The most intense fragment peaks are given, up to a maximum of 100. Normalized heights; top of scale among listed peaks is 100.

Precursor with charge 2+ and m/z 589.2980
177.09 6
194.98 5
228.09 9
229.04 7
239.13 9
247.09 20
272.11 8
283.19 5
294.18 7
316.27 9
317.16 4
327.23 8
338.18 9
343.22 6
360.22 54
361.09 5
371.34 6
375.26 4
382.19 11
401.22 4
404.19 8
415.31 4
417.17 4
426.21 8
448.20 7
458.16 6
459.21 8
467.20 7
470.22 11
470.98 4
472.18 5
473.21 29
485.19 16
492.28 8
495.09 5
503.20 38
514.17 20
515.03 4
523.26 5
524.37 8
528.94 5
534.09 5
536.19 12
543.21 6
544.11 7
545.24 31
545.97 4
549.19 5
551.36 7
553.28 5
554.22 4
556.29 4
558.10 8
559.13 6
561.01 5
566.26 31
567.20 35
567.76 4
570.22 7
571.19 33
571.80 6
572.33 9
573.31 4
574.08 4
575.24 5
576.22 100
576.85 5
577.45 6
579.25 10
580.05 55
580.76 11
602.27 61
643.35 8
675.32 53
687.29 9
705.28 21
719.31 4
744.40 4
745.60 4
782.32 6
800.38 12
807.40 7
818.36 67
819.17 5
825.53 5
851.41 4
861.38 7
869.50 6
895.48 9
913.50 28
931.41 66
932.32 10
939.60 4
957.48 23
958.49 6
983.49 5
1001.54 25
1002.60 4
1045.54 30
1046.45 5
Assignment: SGTASVVCLLNN [secure]
Calculated monoisotopic mass: 1176.5809 Da; Error: +0.5 ppm; Explained intensity: 53%; Precursor neutral mass: 1176.581 Da; Stretches of unproven order: S1-A4
Fragment matches:
228.09: b3-H2O
247.09: y2
343.22: y3-NH3
360.22: y3
361.09: y3 isotope
404.19: b5
473.21: y4
485.19: b6-H2O
503.20: b6
576.22: y5
580.05: p-H2O++
602.27: b7
675.32: y6
687.29: b8-H2O
705.28: b8
800.38: b9-H2O
818.36: b9
819.17: b9 isotope
861.38: y8
913.50: b10-H2O
931.41: b10
932.32: b10 isotope
1045.54: b11
1046.45: b11 isotope

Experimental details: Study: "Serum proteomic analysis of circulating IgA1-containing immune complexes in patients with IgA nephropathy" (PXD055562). The origin of the sample is Homo sapiens. Recorded for this sample: material: blood serum; extract: monomeric IgA1 fraction. Cleaved with trypsin. The mass spectrometer was LTQ Orbitrap Velos. Expect fragment mass errors of up to 0.5 m/z.